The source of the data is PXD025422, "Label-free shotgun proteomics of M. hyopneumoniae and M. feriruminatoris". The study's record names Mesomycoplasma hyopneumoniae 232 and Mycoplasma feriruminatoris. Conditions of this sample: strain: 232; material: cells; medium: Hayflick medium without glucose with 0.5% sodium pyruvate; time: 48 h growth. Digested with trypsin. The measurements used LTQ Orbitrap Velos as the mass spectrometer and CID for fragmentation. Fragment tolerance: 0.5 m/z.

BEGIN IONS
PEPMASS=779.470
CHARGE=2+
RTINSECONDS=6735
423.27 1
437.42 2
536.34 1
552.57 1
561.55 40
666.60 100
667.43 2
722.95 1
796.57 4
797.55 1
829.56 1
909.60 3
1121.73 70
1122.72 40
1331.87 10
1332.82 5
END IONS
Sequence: LIPIPDLPLYYLK [0.99]
Modified residues: none
Formula: C79H124N14O18
Theoretical neutral mass: 1556.9218 Da
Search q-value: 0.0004
Order not shown by the fragments: P3-I4, P5-D6, P8-Y10, Y11-K13
Fragment assignments:
423.27  y3 +YLK
796.57  y6 +PLY
909.60  y7 +L
1121.73  y9 +PD
561.55  y9++
1331.87  y11 +PI
666.60  y11++
437.42  b4
797.55  y6 M+1
1122.72  y9 M+1
1332.82  y11 M+1